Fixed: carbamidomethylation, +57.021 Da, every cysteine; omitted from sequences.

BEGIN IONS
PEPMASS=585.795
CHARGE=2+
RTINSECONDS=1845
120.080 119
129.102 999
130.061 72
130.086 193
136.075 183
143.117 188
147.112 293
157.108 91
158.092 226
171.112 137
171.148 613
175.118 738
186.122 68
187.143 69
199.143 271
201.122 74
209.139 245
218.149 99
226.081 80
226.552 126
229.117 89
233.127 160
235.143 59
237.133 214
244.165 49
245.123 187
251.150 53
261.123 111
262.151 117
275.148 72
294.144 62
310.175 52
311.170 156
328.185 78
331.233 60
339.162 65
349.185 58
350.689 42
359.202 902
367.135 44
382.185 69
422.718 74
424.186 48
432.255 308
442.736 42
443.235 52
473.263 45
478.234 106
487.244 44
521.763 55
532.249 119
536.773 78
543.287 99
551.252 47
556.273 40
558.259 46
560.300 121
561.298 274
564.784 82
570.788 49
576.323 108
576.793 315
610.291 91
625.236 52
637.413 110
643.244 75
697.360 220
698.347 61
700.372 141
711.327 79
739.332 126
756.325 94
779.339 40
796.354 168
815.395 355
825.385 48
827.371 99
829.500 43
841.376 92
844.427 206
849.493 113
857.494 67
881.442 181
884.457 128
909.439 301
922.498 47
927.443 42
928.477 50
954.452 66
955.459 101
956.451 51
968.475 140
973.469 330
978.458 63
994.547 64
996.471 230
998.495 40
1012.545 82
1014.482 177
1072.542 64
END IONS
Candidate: [Gln->pyro-Glu]-QNIDREGLSR
Reliability: 99%
Molecular formula: C47H79N17O18 | Share of listed intensity explained: 39% | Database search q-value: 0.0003 | Protein match: Methyl-accepting transducer domain-containing protein (Ferpe_1331, H9UD15) | Location: 300-309 | Organism: Fervidobacterium pennivorans
Assigned peaks: 175.118 y1, 262.151 y2, 432.255 y4, 561.298 y5, 359.202 y6 2+, 473.263 y8 2+, 226.081 b2, 339.162 b3, 610.291 b5, 739.332 b6, 796.354 b7, 909.439 b8, 996.471 b9, 157.108 y1-H2O, 158.092 y1-NH3, 245.123 y2-NH3, 543.287 y5-H2O, 700.372 y6-NH3, 350.689 y6-NH3 2+, 815.395 y7-NH3, 928.477 y8-NH3, 521.763 y9-NH3 2+, 978.458 b9-H2O, 311.170 a3, 881.442 a8, 968.475 a9, 576.793 precursor-H2O 2+

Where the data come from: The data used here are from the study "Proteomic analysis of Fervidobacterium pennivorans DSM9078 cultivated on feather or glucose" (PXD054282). The analysed material came from Fervidobacterium pennivorans DSM 9078. The sample: strain: DSM 9078; genome: CP003260. Digestion was done with trypsin. MS used: Orbitrap Exploris 480.